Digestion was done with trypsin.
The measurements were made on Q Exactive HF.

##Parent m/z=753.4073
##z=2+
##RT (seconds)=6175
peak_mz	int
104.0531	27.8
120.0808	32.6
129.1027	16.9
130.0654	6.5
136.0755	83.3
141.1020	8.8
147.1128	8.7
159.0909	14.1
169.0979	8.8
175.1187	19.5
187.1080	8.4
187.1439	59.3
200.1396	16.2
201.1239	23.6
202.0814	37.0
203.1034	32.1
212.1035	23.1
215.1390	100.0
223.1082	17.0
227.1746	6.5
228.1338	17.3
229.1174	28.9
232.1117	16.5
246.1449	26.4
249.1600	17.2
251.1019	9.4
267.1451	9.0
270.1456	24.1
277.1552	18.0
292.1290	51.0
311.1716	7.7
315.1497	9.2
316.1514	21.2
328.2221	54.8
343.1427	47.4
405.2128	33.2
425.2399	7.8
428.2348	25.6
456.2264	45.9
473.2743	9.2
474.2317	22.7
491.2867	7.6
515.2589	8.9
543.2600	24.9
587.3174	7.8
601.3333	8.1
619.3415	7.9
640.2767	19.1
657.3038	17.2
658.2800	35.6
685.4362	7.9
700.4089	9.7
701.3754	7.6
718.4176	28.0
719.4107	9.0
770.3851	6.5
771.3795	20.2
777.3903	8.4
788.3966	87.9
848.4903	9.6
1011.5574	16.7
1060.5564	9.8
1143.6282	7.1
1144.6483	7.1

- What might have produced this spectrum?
  TLLYQVPGGMLSNL
Match confidence: near certain, 99%
Could also be: -

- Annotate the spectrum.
  104.0531 immonium M | 136.0755 immonium Y | 187.1439 a2+ | 201.1239 internal LS | 202.0814 internal SN | 212.1035 internal PGG | 215.1390 b2+ | 227.1746 internal LL | 228.1338 y2-H2O+ | 229.1174 y2-NH3+ | 246.1449 y2+ | 249.1600 internal LY-CO | 277.1552 internal LY | 292.1290 internal YQ | 311.1716 internal VPGG | 316.1514 y3-NH3+ | 328.2221 b3+ | 343.1427 internal PGGM | 405.2128 internal LYQ | 456.2264 internal PGGML | 473.2743 b4-H2O+ | 491.2867 b4+ | 543.2600 internal PGGMLS | 601.3333 b5-H2O+ | 619.3415 b5+ | 700.4089 b6-H2O+ | 718.4176 b6+ | 770.3851 y8-H2O+ | 771.3795 y8-NH3+ | 788.3966 y8+ | 1060.5564 b10+

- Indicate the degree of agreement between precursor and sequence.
  By calculation the m/z is 753.4053, which means an error of +2.7 ppm.

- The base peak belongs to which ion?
  For m/z 215.1390, the assignment is b2+: the first 2 residues (TL), charge 1+.